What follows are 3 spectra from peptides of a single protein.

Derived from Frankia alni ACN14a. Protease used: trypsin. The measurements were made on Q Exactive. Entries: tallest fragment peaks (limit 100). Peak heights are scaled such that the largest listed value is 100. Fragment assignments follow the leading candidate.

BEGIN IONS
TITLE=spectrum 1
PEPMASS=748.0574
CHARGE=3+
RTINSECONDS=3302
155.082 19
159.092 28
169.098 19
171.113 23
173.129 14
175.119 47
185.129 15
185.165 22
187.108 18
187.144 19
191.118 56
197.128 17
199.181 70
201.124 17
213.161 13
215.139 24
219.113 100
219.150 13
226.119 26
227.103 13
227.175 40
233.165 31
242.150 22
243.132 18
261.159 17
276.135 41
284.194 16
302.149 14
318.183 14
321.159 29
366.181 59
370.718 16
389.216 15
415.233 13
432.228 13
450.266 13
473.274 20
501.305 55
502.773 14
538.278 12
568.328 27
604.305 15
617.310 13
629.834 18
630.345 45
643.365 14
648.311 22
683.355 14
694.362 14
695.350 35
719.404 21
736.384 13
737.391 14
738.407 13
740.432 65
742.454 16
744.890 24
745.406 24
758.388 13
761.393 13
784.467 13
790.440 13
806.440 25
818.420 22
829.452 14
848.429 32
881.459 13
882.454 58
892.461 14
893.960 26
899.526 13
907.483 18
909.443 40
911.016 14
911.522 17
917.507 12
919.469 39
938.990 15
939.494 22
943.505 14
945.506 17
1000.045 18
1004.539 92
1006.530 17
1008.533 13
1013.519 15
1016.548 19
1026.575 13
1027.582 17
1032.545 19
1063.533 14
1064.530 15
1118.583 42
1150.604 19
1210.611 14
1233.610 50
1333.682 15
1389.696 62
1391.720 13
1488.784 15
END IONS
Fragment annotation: 719.404 y6, 806.440 y7, 907.483 y8, 1004.539 y9, 502.773 y9(2+), 1118.583 y10, 1233.610 y11, 617.310 y11(2+), 1389.696 y13, 695.350 y13(2+), 1488.784 y14, 744.890 y14(2+), 818.420 y15(2+), 882.454 y17(2+), 938.990 y18(2+), 219.113 b2, 366.181 b3, 736.384 b7-H2O, 892.461 b9-H2O, 191.118 a2, 242.150 internal LGA, 276.135 internal GAF, 318.183 internal FLG, 389.216 internal AFLG, 939.494 y18(2+) 13C
Peptide call: FAFLGAFVGVDNPTSSEVTRK
Certainty: near certain, 99%
Also possible: none

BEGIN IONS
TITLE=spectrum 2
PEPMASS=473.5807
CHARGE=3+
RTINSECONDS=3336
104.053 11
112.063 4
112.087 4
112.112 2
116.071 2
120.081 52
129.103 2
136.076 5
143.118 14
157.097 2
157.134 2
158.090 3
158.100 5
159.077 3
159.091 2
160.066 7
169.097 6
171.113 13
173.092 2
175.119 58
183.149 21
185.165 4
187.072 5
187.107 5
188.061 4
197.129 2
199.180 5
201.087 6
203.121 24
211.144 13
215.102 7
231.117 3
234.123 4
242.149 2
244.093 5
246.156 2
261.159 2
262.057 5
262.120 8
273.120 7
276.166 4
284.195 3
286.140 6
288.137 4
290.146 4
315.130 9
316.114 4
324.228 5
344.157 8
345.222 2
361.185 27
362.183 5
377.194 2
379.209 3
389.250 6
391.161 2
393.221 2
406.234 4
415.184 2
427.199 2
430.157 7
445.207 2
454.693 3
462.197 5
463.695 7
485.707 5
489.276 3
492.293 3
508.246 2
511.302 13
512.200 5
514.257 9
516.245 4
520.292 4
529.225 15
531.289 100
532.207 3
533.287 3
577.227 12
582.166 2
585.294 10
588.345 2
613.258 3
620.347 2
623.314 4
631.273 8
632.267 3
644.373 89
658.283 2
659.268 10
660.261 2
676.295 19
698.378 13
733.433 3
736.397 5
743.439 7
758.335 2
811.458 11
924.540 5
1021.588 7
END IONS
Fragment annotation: 175.119 y1, 290.146 y2, 361.185 y3, 531.289 y5, 644.373 y6, 743.439 y7, 215.102 b2, 286.140 b3, 415.184 b4, 529.225 b5, 676.295 b6, 158.090 y1-NH3, 273.120 y2-NH3, 344.157 y3-NH3, 514.257 y5-NH3, 512.200 b5-NH3, 658.283 b6-H2O, 659.268 b6-NH3, 758.335 b7-NH3, 187.107 a2, 143.118 internal IG-CO, 159.077 internal DA-CO, 171.113 internal IG, 173.092 internal AE-CO, 187.072 internal DA, 201.087 internal AE, 234.123 internal NF-CO, 242.149 internal GLA, 244.093 internal EN, 262.120 internal NF, 284.195 internal IGL, 315.130 internal AEN, 316.114 internal DAE, 391.161 internal ENF, 430.157 internal DAEN, 462.197 internal AENF, 112.087 immonium R-NH3, 120.081 immonium F
Peptide call: VDAENFVIGLADR
Certainty: near certain, 99%
Also possible: none

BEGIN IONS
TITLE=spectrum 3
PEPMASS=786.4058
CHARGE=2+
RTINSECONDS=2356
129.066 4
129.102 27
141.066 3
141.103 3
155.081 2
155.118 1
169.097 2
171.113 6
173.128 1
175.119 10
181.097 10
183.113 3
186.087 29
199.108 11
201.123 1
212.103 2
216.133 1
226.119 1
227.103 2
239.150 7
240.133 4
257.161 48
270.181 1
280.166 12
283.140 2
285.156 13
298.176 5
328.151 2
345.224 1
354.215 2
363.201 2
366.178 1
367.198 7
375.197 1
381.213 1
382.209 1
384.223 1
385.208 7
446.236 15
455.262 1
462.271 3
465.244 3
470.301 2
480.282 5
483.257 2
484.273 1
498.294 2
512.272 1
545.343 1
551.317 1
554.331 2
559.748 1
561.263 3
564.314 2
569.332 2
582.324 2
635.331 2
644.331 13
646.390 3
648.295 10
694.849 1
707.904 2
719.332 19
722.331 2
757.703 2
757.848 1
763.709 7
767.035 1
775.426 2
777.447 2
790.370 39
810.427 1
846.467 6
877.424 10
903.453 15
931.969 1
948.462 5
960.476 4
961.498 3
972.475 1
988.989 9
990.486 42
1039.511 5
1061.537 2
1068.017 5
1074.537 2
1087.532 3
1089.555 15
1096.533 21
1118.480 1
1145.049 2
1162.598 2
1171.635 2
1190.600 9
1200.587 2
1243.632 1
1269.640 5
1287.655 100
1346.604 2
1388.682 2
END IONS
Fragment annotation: 175.119 y1, 375.197 y3, 446.236 y4, 561.263 y5, 648.295 y6, 719.332 y7, 790.370 y8, 903.453 y9, 990.486 y10, 1089.555 y11, 1190.600 y12, 1287.655 y13, 644.331 y13(2+), 129.066 b2, 186.087 b3, 285.156 b4, 382.209 b5, 483.257 b6, 582.324 b7, 972.475 y10-H2O, 1269.640 y13-H2O, 635.331 y13-H2O(2+), 465.244 b6-H2O, 564.314 b7-H2O, 257.161 a4, 354.215 a5, 455.262 a6, 554.331 a7, 171.113 internal PT-CO, 173.128 internal TV-CO, 181.097 internal PT-H2O, 183.113 internal TV-H2O, 199.108 internal PT, 201.123 internal TV, 280.166 internal VPT-H2O, 298.176 internal VPT, 385.208 internal PTVS, 498.294 internal PTVSI, 569.332 internal PTVSIA
Peptide call: GAGVPTVSIAASDAAER
Certainty: near certain, 99%
Also possible: none

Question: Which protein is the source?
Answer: Oxidoreductase (FRAAL2257, Q0RNI2).

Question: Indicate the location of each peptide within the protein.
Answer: VDAENFVIGLADR (149-161), GAGVPTVSIAASDAAER (252-268), FAFLGAFVGVDNPTSSEVTRK (269-289).

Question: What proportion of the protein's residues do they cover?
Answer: A total of 51 of 313 residues (16%).